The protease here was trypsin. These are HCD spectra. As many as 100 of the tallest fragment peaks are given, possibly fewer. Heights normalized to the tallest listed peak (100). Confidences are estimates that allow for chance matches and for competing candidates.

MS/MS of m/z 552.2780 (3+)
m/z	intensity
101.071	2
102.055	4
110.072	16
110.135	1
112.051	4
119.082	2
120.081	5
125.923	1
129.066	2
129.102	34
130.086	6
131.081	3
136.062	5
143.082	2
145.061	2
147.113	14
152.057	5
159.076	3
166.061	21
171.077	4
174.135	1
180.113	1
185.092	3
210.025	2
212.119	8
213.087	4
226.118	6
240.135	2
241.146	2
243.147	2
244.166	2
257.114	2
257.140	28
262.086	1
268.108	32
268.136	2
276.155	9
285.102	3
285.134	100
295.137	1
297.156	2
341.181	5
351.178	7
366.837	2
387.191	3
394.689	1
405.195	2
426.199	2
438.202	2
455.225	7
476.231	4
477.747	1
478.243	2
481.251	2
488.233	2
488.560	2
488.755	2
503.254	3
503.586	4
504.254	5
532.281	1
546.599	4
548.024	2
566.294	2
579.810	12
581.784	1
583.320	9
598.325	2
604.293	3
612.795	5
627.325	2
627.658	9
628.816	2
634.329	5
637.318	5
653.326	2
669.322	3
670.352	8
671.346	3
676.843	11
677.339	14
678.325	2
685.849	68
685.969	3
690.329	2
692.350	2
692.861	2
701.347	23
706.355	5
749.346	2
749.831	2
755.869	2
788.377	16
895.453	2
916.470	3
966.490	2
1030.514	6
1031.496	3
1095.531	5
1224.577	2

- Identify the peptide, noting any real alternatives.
  FHPDKNKSPQAEEK
Estimated probability: 99%

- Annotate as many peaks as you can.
  y_1 +K = 147.113 | y_2 +E = 276.155 | y_3 +E = 405.195 | y_4 +A = 476.231 | y_5 +Q = 604.293 | y_6 +P = 701.347 | y_6^2+ = 351.178 | y_7 +S = 788.377 | y_7^2+ = 394.689 | y_8 +K = 916.470 | y_9 +N = 1030.514 | y_10^2+ +K = 579.810 | y_11^2+ +D = 637.318 | y_12^2+ +P = 685.849 | y_13^3+ +H = 503.254 | b_2 +FH = 285.134 | b_8^2+ = 477.747 | b_12^2+ = 690.329 | y_1-H2O = 129.102 | y_1-NH3 = 130.086 | y_3-H2O = 387.191 | y_11-NH3^2+ = 628.816 | y_12-H2O^2+ = 676.843 | y_12-NH3^2+ = 677.339 | b_10-NH3^2+ = 581.784 | a_2 = 257.140 | precursor-NH3^3+ = 546.599 | SP internal = 185.092 | PD internal = 213.087 | PQ internal = 226.118 | KN internal = 243.147 | PQA internal = 297.156 | PDK internal = 341.181 | PQAE internal = 426.199 | PDKN internal = 455.225 | HPDK internal = 478.243 | PDKNK internal = 583.320 | PDKNKS internal = 670.352 | imm(Q) = 101.071 | imm(E) = 102.055 | imm(H) = 110.072 | imm(F) = 120.081 | y_13^3+ iso1 = 503.586